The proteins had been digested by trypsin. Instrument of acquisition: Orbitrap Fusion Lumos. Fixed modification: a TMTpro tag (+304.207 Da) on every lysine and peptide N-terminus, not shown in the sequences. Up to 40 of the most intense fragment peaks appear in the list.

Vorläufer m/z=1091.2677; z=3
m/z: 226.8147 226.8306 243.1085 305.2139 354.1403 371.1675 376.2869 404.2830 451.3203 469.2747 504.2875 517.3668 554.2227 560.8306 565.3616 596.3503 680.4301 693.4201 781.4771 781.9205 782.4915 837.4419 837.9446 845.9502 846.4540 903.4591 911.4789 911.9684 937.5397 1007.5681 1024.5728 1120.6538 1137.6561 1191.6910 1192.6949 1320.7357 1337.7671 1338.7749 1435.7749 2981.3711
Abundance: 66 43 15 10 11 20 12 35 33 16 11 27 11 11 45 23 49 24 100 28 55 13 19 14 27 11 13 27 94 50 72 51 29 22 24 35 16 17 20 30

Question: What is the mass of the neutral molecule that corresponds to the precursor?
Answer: 3270.781 Da, found by subtracting 1.00728 from the m/z and multiplying the difference by 3.

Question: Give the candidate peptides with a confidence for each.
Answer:
1) VLYTPEIAENQQMISLLSPFQNK: 0.99

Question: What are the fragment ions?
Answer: 243.1085 -> internal NQ, 305.2139 -> tag ion, 371.1675 -> internal NQQ, 376.2869 -> a1, 404.2830 -> b1, 451.3203 -> y1, 469.2747 -> y5(2+), 517.3668 -> b2, 565.3616 -> y2, 680.4301 -> b3, 693.4201 -> y3, 781.4771 -> b4, 937.5397 -> y5, 1007.5681 -> b6, 1024.5728 -> y6, 1120.6538 -> b7, 1137.6561 -> y7, 1191.6910 -> b8, 1192.6949 -> b8+i, 1320.7357 -> b9, 1337.7671 -> y9, 1338.7749 -> y9+i

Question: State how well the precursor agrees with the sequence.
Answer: Compared with the calculated m/z (1091.2679), the error amounts to -0.2 ppm.

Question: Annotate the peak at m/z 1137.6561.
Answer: It is y7 at m/z 1137.6561: the last 7 residues (LSPFQNK), charge 1+.

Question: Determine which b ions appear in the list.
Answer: b1, b2, b3, b4, b6, b7, b8 and b9.